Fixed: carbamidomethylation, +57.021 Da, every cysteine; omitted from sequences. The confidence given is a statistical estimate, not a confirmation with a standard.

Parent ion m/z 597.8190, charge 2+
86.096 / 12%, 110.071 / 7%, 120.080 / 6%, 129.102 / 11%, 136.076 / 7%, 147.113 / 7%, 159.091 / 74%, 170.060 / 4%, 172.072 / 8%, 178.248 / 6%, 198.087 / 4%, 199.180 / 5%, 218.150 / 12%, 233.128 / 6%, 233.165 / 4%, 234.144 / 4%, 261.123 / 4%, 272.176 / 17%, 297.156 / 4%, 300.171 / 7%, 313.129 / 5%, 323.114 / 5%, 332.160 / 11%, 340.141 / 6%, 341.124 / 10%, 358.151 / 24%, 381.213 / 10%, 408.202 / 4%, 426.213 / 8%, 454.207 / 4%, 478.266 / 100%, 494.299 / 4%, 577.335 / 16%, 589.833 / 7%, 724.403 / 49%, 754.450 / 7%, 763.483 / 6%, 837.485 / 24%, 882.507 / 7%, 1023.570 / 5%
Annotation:
  86.096 imm(L/I)
  120.080 imm(F)
  129.102 y1-H2O
  136.076 imm(Y)
  147.113 y1
  159.091 imm(W)
  172.072 b2
  218.150 y2
  233.128 int(PY-CO)
  261.123 int(PY)
  272.176 int(WI-CO)
  300.171 int(WI)
  332.160 int(PYA)
  340.141 b3-H2O
  341.124 b3-NH3
  358.151 b3
  381.213 y3
  454.207 b4-NH3
  478.266 y4
  577.335 y5
  724.403 y6
  837.485 y7
  1023.570 y8
Sequence: GNWIFVPYAK
Est. probability: 99%
Theoretical neutral mass: 1193.6233 Da
Matched intensity: 83%
Cleavages seen: 8 of 9
Residues the ladder does not order: G1-N2

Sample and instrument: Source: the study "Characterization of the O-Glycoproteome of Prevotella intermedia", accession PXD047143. The material is from Prevotella intermedia ATCC 25611 = DSM 20706. Sample conditions: strain: ATCC 25611. The proteins had been digested by trypsin. Acquisition was done on Orbitrap Fusion Lumos.